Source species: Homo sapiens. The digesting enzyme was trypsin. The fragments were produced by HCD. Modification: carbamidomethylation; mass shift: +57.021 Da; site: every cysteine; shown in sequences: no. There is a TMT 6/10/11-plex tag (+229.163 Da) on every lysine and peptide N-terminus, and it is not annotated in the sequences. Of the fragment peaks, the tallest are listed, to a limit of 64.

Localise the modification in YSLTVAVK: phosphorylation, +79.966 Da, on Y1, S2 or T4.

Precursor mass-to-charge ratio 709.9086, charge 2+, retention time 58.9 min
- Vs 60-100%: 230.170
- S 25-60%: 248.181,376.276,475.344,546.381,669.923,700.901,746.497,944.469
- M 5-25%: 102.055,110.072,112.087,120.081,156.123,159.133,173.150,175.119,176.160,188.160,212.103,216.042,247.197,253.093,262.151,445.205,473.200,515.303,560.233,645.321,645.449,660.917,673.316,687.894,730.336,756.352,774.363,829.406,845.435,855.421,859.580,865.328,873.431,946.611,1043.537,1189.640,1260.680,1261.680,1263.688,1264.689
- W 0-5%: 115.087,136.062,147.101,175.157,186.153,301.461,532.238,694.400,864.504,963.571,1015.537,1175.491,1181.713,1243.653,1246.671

The site is Y1: Y(ph)SLTVAVK. What is seen for b1 at 473.200 and y7 at 946.611 fits Y1 and does not fit S2. Ion evidence (b1 at 473.200, b2 at 560.233 and y5 at 746.497) fits Y1, not T4.

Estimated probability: 99%
Peak identities: 216.042 -> imm. Y(ph), 230.170 -> whole tag, 376.276 -> y1, 445.205 -> a1, 473.200 -> b1, 475.344 -> y2, 532.238 -> a2, 546.381 -> y3, 560.233 -> b2, 645.321 -> a3, 645.449 -> y4, 660.917 -> prec-H3PO4^2, 673.316 -> b3, 700.901 -> prec-H2O^2, 746.497 -> y5, 756.352 -> b4-H2O, 774.363 -> b4, 845.435 -> a5, 855.421 -> b5-H2O, 859.580 -> y6, 873.431 -> b5, 944.469 -> b6, 946.611 -> y7, 1015.537 -> a7, 1043.537 -> b7